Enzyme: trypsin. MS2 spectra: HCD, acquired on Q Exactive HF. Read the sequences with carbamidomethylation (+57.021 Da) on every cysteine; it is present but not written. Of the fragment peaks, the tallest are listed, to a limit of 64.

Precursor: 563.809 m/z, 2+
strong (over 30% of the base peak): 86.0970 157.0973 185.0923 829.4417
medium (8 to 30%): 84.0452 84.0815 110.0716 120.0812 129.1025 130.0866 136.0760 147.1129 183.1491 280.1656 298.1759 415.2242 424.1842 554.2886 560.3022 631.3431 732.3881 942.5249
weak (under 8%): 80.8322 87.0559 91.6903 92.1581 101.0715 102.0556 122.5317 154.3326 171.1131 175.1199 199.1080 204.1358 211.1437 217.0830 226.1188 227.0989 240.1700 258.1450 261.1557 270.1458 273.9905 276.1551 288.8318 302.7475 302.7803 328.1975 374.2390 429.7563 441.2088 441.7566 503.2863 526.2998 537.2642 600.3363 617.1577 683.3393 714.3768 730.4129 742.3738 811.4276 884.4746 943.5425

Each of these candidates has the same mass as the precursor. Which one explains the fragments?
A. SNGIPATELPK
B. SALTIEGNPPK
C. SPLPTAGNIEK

Option C, SPLPTAGNIEK.

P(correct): 99%
Peak assignments:
| m/z | ion |
|---|---|
| 84.05 | imm. E-H2O |
| 84.08 | imm. K-NH3 |
| 86.10 | imm. L/I |
| 87.06 | imm. N |
| 102.06 | imm. E |
| 129.10 | y1-H2O |
| 130.09 | y1-NH3 |
| 147.11 | y1 |
| 157.10 | a2 |
| 171.11 | internal PT-CO |
| 183.15 | internal PL-CO |
| 185.09 | b2 |
| 199.11 | internal PT |
| 211.14 | internal PL |
| 258.15 | y2-H2O |
| 270.15 | internal PTA |
| 276.16 | y2 |
| 280.17 | b3-H2O |
| 298.18 | b3 |
| 415.22 | y8^2+ |
| 441.21 | internal PTAGN |
| 503.29 | y4 |
| 560.30 | y5 |
| 631.34 | y6 |
| 714.38 | y7-H2O |
| 732.39 | y7 |
| 811.43 | y8-H2O |
| 829.44 | y8 |
| 942.52 | y9 |